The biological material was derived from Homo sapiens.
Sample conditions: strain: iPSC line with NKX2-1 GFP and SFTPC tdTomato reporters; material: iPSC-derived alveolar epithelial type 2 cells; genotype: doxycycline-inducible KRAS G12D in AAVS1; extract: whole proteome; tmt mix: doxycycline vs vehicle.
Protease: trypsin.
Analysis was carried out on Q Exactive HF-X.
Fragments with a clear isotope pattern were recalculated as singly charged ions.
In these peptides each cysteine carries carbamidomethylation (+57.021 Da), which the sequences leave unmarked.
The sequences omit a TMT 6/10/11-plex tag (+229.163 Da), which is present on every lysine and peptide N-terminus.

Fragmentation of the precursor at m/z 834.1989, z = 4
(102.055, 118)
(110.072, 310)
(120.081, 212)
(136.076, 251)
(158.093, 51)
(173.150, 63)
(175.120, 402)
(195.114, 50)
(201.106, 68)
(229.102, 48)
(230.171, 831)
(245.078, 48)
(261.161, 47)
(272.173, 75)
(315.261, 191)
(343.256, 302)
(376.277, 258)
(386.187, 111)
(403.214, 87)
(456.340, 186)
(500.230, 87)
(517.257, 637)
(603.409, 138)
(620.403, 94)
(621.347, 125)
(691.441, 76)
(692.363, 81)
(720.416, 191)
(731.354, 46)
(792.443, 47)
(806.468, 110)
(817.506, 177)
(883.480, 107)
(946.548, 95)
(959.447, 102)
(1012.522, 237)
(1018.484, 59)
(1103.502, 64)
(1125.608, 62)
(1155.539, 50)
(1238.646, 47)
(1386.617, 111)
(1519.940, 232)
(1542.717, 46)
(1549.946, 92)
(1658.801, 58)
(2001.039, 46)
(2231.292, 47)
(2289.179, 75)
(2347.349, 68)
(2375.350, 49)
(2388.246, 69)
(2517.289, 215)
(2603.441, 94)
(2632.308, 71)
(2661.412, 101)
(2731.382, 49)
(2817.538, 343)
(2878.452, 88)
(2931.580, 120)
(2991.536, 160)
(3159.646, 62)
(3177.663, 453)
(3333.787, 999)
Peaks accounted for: imm E (102.06); imm F (120.08); y1-NH3 (158.09); y1 (175.12); int PM-CO (201.11); int PM (229.10); cleaved tag (230.17); int DE (245.08); int IF (261.16); a1 (315.26); b1 (343.26); y3-NH3 (386.19); y3 (403.21); b2 (456.34); y4-NH3 (500.23); y4 (517.26); b3 (603.41); y6 (731.35); b5 (817.51); b6 (946.55); y8 (959.45); y10 (1103.50); y13 (1386.62); y14 (1542.72); b9 (1549.95); b15 (2231.29); y18 (2289.18); a17 (2347.35); b17 (2375.35); y19 (2388.25); y20 (2517.29); b19 (2603.44); y21 (2632.31); y22 (2731.38); b21 (2817.54); y23 (2878.45); b22 (2931.58); y24 (2991.54); precursor (3333.79)
Proposed peptide: IIFVDEVFKIERPGEGSPMVDNPMR 99%
Chemical formula: C144[13C]8H243N35[15N]2O42S2 | From protein: E3 ubiquitin-protein ligase UHRF1 (UHRF1, Q96T88) | Species: Homo sapiens | Stretches of unproven order: F8-K9, I10-E11, P13-E15, G16-S17, P18-M19, V20-D21, P23-M24